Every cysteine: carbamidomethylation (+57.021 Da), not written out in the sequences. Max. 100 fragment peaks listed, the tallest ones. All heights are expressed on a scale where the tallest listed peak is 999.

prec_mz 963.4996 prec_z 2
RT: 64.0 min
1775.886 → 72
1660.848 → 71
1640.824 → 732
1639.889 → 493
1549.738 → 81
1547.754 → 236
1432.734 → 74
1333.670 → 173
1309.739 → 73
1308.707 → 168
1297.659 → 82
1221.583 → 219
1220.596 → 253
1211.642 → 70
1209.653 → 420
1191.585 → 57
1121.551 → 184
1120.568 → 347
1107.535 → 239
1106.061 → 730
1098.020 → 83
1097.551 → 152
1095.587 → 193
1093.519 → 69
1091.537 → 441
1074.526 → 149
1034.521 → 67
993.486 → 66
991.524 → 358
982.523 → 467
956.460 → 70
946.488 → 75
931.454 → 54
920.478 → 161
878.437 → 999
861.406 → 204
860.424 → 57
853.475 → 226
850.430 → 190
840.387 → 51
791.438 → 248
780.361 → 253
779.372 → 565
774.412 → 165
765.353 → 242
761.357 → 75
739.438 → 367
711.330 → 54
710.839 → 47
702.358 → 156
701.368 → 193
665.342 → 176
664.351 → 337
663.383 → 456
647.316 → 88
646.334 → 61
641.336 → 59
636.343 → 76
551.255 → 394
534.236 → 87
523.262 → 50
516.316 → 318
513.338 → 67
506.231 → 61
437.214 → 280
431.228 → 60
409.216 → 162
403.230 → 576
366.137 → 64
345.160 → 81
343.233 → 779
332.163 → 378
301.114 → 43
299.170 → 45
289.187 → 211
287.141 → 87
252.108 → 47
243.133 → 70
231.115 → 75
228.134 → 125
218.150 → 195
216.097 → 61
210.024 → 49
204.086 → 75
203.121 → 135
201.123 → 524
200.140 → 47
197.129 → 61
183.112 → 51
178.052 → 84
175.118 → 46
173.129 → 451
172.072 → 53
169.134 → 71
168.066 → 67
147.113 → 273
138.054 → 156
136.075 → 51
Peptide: HNIEVLEGNEQFINAAK (confidence 0.90)
PTMs: none; Intensity explained: 23%; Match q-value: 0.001; Specificity: one end was not made by the enzyme; Residues whose order the peaks leave open: H1-N2, I3-E4
Explained peaks: {"147.11": "y(1)", "218.15": "y(2)", "289.19": "y(3)", "403.23": "y(4)", "516.32": "y(5)", "663.38": "y(6)", "791.44": "y(7)", "920.48": "y(8)", "1034.52": "y(9)", "1091.54": "y(10)", "1220.60": "y(11)", "1333.67": "y(12)", "1432.73": "y(13)", "252.11": "b(2)", "200.14": "y(2)-H2O", "201.12": "y(2)-NH3", "774.41": "y(7)-NH3", "1074.53": "y(10)-NH3", "299.17": "int. INA", "301.11": "int. EGN"}

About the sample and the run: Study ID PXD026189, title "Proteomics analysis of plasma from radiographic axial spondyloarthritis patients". Sample species: Homo sapiens. Plasma depleted of six abundant proteins (Hu6 affinity cartridge), short SDS-PAGE migration, single band excised, trypsin digestion, label-free LC-MS/MS on Q Exactive HF. Sample conditions: material: depleted plasma; time: baseline; treatment: none (pre-treatment); clinical group: axial spondyloarthritis, non-responder. Cleaved with trypsin. The instrument was Q Exactive HF.